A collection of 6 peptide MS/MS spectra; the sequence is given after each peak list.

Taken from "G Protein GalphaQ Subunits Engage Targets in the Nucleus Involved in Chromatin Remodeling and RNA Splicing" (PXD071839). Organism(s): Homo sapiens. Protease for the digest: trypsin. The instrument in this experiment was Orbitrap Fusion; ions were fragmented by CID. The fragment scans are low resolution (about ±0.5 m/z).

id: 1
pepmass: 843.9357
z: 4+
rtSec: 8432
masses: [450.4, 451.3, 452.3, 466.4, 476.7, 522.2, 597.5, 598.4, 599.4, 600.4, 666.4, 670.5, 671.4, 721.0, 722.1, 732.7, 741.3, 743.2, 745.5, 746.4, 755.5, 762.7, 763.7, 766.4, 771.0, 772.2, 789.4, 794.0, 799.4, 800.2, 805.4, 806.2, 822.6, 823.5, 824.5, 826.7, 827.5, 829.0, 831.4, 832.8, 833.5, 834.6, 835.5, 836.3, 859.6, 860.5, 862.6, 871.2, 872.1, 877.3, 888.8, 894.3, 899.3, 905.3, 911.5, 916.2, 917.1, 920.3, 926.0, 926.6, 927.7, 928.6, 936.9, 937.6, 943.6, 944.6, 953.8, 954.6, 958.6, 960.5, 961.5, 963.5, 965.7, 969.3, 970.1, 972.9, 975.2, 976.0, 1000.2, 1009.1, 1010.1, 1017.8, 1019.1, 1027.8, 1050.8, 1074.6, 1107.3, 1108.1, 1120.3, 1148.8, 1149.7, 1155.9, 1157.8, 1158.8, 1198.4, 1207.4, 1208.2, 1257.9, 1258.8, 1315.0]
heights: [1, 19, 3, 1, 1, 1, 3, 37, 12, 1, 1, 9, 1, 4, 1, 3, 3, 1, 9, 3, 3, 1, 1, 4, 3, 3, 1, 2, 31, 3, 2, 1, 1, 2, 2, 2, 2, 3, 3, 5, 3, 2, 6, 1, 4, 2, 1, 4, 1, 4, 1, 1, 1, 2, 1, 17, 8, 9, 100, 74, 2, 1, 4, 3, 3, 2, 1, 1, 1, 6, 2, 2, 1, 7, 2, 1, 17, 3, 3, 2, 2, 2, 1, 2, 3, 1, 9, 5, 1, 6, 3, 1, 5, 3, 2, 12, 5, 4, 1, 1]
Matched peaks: {"451.3": "y1", "452.3": "y1 isotope", "598.4": "y2", "599.4": "y2 isotope", "670.5": "b10^2", "745.5": "y3", "746.4": "y3 isotope", "766.4": "b5", "859.6": "y4", "860.5": "y4 isotope", "916.2": "b14^2", "960.5": "y5", "961.5": "y5 isotope", "1000.2": "b16^2", "1107.3": "b18^2", "1207.4": "b20^2"}
Top candidate: [TMTpro]-TTSGDDAC[Carbamidomethyl]NLTSFRPATLTVTNFFK[TMTpro] (confidence 0.99)
Molecular formula: C136[13C]14H236N34[15N]4O47S | Theoretical neutral mass: 3371.7317 Da | Explained intensity: 27% | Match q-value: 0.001

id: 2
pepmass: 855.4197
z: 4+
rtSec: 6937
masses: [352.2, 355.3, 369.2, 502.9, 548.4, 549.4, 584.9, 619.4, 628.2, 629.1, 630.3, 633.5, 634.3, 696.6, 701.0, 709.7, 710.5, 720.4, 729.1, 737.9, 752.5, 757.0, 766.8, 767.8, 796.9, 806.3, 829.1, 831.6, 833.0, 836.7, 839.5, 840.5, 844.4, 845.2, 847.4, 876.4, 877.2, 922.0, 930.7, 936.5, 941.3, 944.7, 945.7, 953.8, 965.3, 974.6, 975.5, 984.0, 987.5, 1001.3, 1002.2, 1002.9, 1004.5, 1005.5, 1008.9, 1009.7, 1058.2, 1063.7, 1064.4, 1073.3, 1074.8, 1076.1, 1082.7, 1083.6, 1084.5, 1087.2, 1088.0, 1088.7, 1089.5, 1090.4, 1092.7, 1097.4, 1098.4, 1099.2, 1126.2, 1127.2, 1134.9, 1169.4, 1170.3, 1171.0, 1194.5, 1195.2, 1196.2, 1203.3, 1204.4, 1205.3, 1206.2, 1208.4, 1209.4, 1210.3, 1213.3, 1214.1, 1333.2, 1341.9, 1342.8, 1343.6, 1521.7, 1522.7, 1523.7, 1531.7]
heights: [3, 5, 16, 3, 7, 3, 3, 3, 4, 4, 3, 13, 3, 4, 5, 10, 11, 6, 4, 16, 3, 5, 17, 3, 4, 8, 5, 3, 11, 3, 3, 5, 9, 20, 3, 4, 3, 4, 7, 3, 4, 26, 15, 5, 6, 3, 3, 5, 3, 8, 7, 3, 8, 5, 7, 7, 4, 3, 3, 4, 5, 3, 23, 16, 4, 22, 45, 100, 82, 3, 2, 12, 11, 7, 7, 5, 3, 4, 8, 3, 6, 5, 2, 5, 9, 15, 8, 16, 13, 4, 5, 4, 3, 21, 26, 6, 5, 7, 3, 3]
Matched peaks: {"369.2": "y3", "633.5": "b13^3", "709.7": "b9^2 or a3", "720.4": "b3-NH3", "737.9": "b16^3", "766.8": "b10^2", "839.5": "y14^2", "944.7": "y16^2", "1001.3": "y17^2", "1004.5": "y8", "1005.5": "y8 isotope", "1082.7": "y18^2", "1097.4": "b16-H2O^2 or b16-NH3^2", "1208.4": "y10 or b18^2", "1213.3": "y21^2", "1341.9": "y23^2", "1521.7": "y13", "1531.7": "b10"}
Top candidate: [TMTpro]-RFEPC[Carbamidomethyl]SSSYLPLRPSEGFPNYC[Carbamidomethyl]TPPR (confidence 0.99)
Molecular formula: C146[13C]7H229N39[15N]2O44S2 | Theoretical neutral mass: 3417.6559 Da | Explained intensity: 23% | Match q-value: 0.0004

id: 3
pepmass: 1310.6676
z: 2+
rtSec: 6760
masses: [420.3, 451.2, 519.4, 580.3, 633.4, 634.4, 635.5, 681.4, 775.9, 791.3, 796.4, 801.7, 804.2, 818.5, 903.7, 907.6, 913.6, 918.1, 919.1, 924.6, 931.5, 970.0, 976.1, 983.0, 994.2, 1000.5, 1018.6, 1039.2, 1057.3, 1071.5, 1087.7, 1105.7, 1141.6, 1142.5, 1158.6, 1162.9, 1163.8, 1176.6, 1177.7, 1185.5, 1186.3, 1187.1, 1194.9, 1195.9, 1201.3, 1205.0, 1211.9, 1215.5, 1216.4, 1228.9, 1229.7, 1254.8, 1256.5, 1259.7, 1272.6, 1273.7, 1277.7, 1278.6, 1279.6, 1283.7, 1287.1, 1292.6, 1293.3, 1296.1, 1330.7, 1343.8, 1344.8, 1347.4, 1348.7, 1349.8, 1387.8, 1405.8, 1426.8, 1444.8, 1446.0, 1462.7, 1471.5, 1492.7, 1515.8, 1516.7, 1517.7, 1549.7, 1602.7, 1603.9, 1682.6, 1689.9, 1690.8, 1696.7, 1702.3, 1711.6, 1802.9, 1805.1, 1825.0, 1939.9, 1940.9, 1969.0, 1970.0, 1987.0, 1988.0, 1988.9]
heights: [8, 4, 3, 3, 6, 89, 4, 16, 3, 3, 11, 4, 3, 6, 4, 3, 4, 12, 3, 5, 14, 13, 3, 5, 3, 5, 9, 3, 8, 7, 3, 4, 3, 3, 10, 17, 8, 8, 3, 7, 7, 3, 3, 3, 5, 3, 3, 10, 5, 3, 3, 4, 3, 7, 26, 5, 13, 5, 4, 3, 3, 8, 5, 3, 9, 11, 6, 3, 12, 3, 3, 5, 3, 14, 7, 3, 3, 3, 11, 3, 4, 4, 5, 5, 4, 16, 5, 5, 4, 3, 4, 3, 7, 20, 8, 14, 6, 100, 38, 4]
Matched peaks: {"420.3": "b1", "519.4": "b2", "580.3": "y2", "634.4": "b3", "635.5": "b3 isotope", "681.4": "y3", "796.4": "y4", "818.5": "b5", "907.6": "y5-NH3", "913.6": "b6-H2O", "924.6": "y5", "931.5": "b6", "994.2": "y17^2", "1000.5": "b7-H2O", "1018.6": "b7", "1071.5": "y6", "1087.7": "b8-H2O", "1105.7": "b8", "1141.6": "y7-NH3", "1142.5": "y7-NH3 isotope", "1158.6": "y7 or b9-H2O", "1176.6": "b9", "1177.7": "b9 isotope", "1215.5": "y8", "1216.4": "y8 isotope", "1259.7": "b10-H2O", "1272.6": "y9", "1273.7": "y9 isotope", "1277.7": "b10", "1278.6": "b10 isotope", "1330.7": "b11-H2O", "1343.8": "y10", "1344.8": "y10 isotope", "1348.7": "b11", "1349.8": "b11 isotope", "1387.8": "b12-H2O", "1405.8": "b12", "1426.8": "y11-H2O", "1444.8": "y11", "1462.7": "b13", "1515.8": "y12", "1516.7": "y12 isotope", "1549.7": "b14", "1689.9": "y14", "1690.8": "y14 isotope", "1802.9": "y15", "1825.0": "b16", "1939.9": "b17", "1940.9": "b17 isotope", "1969.0": "y17-H2O", "1987.0": "y17", "1988.0": "y17 isotope"}
Top candidate: [TMTpro]-DVDPSLSSATAGGSFQDTEK[TMTpro] (confidence 0.99)
Molecular formula: C99[13C]14H180N24[15N]4O42 | Theoretical neutral mass: 2619.3161 Da | Explained intensity: 72% | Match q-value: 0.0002

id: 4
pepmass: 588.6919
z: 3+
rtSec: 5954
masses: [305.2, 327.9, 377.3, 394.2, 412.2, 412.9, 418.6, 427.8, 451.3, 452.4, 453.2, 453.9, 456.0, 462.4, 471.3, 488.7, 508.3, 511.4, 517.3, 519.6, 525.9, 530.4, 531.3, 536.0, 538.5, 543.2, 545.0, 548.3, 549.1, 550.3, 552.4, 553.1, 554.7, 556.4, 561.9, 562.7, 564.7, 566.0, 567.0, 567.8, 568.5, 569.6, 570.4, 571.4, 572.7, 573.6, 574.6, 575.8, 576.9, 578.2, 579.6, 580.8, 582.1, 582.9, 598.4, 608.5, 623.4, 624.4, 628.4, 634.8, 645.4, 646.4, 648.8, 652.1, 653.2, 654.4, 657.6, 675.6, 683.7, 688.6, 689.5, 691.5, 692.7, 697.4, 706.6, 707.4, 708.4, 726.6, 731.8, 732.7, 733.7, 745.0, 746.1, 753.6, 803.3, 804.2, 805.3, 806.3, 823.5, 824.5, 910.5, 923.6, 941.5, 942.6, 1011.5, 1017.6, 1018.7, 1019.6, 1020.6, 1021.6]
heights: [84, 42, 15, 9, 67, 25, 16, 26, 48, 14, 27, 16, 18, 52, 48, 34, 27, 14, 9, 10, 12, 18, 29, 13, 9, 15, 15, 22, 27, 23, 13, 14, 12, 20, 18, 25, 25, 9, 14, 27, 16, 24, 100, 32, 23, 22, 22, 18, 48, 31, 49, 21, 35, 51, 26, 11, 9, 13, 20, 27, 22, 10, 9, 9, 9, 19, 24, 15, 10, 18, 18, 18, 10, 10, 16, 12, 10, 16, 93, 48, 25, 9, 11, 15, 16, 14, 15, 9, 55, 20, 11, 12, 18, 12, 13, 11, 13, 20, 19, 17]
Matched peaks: {"327.9": "b3^2", "412.2": "y4^2", "427.8": "b5^2", "451.3": "y1", "452.4": "y1 isotope", "456.0": "y5^2", "462.4": "b6-H2O^2", "471.3": "b6^2", "517.3": "b2", "582.9": "p-H2O^3", "598.4": "y2", "624.4": "y8^2", "654.4": "b3", "657.6": "b9^2", "753.6": "b4", "823.5": "y4", "824.5": "y4 isotope", "910.5": "y5", "941.5": "b6", "942.6": "b6 isotope", "1011.5": "y6"}
Top candidate: [TMTpro]-VIHVTSPQFK[TMTpro] (confidence 0.99)
Molecular formula: C70[13C]14H136N16[15N]4O20 | Theoretical neutral mass: 1763.0591 Da | Explained intensity: 26% | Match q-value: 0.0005

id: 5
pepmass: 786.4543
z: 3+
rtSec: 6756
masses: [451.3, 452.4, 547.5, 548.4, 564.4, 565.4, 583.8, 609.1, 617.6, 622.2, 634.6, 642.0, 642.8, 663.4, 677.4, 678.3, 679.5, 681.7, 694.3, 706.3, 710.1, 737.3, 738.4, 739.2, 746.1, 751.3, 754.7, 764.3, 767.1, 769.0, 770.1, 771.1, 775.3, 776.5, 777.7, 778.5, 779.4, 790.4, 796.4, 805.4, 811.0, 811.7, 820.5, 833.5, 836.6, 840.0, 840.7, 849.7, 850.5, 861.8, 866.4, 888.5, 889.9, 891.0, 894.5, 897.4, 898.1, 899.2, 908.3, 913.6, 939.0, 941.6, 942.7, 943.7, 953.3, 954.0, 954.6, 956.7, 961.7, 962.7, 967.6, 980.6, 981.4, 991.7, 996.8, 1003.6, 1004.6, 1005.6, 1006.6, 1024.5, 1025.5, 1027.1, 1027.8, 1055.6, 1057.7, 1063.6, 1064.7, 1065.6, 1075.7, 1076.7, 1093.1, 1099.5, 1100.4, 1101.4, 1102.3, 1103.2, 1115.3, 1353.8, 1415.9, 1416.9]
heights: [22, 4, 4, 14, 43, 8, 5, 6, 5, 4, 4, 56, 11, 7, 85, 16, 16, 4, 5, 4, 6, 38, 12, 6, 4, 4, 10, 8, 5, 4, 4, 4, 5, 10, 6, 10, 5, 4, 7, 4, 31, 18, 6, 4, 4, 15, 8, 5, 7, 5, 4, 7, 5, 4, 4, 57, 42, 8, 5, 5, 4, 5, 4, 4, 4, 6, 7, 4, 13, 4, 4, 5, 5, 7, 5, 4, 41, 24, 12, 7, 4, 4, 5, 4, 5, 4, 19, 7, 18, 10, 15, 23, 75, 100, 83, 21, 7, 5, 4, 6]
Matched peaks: {"451.3": "y1", "452.4": "y1 isotope", "564.4": "y2", "642.0": "b6^2", "677.4": "b7^2", "679.5": "y3", "737.3": "b4", "738.4": "b4 isotope", "754.7": "y8^2", "778.5": "y4", "779.4": "y4 isotope", "790.4": "b9^2", "811.0": "y9^2", "840.0": "b10^2", "850.5": "b5", "897.4": "y11^2 or b11^2", "961.7": "y12^2", "1004.6": "y6", "1005.6": "y6 isotope", "1075.7": "y7", "1076.7": "y7 isotope", "1353.8": "b7"}
Top candidate: [TMTpro]-MEGDLK[TMTpro]APEVDIK[TMTpro] (confidence 0.99)
Molecular formula: C86[13C]21H180N18[15N]6O31S | Theoretical neutral mass: 2356.3494 Da | Explained intensity: 40% | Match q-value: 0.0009

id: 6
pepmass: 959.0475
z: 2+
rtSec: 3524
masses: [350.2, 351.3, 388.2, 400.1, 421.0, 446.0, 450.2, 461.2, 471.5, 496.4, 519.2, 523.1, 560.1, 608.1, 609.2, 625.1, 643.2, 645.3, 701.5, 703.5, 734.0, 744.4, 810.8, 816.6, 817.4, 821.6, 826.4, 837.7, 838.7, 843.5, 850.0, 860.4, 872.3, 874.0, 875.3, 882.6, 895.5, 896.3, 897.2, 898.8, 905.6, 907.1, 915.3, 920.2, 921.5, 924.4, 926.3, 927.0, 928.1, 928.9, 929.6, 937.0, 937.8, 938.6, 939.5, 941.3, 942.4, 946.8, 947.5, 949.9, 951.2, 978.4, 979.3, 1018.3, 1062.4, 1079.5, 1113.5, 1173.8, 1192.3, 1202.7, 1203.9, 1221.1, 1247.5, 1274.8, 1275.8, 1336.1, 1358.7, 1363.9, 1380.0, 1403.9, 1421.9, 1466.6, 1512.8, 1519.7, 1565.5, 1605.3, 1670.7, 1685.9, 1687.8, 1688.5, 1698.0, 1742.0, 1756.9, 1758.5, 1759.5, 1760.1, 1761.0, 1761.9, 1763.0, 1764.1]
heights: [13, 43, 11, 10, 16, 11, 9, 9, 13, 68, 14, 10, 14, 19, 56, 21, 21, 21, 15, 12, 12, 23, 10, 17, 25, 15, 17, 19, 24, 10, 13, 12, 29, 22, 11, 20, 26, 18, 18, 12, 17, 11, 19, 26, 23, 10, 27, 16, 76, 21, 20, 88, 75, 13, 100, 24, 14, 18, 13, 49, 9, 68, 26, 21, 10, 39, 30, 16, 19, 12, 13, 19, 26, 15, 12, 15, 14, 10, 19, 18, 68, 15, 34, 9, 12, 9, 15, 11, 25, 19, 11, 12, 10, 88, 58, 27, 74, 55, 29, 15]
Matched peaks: {"496.4": "y4", "643.2": "y5", "744.4": "y6", "821.6": "b2-NH3", "921.5": "b3-H2O", "939.5": "b3", "949.9": "p-H2O^2", "978.4": "y8", "979.3": "y8 isotope", "1062.4": "y9-NH3", "1079.5": "y9", "1173.8": "b5", "1274.8": "b6", "1275.8": "b6 isotope", "1403.9": "b7-H2O", "1421.9": "b7"}
Top candidate: [TMTpro]-TK[TMTpro]TPHTFPHSR (confidence 0.98)
Molecular formula: C74[13C]14H139N21[15N]4O22 | Theoretical neutral mass: 1916.0878 Da | Explained intensity: 24% | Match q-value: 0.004